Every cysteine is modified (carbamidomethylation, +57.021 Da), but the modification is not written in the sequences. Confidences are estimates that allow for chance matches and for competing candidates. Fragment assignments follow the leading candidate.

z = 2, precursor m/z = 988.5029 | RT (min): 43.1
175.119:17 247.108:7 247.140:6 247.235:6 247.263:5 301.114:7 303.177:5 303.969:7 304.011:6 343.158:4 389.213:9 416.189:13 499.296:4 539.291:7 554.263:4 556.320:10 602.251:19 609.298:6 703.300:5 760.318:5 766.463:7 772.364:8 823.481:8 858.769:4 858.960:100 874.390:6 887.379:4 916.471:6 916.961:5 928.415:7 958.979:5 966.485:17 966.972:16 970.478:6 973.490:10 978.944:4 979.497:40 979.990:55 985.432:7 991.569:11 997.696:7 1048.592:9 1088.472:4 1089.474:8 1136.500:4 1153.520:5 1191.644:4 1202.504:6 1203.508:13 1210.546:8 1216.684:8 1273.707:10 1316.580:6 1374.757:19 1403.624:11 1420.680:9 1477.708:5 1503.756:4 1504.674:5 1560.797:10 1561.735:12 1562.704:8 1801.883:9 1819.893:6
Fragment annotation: 175.119 (y1 +R); 303.177 (y3 +GA); 499.296 (y5 +PV); 556.320 (y6 +G); 766.463 (y8 +PI); 823.481 (y9 +G); 991.569 (y11 +PA); 1048.592 (y12 +G); 1216.684 (y14 +PA); 1273.707 (y15 +G); 1374.757 (y16 +T); 1560.797 (y18 +GE); 858.960 (y19^2+ +R); 916.471 (y20^2+ +D); 416.189 (b4); 602.251 (b6 +GE); 703.300 (b7 +T); 760.318 (b8 +G); 928.415 (b10 +PA); 985.432 (b11 +G); 1153.520 (b13 +PA); 1210.546 (b14 +G); 1420.680 (b16 +PI); 1477.708 (b17 +G); 1801.883 (b21); 539.291 (y6-NH3); 1136.500 (b13-NH3); 979.497 (precursor-H2O^2+); 979.990 (precursor-NH3^2+)
Proposed sequence: SGDRGETGPAGPAGPIGPVGAR
Match confidence: 0.99
Formula: C82H134N28O29; Monoisotopic mass: 1974.9872 Da; Intensity explained: 63%; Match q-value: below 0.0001; Source protein: Collagen alpha-1(I) chain (COL1A1, P02453); Species: Bos taurus
Likely also present: IGGDAGTSLNSNDYGYGGQK (2+, m/z 987.45): 389.213 (y4); 609.298 (y6); 772.364 (y7); 1202.504 (y11)

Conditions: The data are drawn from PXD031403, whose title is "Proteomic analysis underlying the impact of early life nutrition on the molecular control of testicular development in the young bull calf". Derived from Bos taurus. Recorded for this sample: material: testes parenchyma. Proteins were proteolysed with trypsin. Which instrument and fragmentation? Q Exactive and HCD.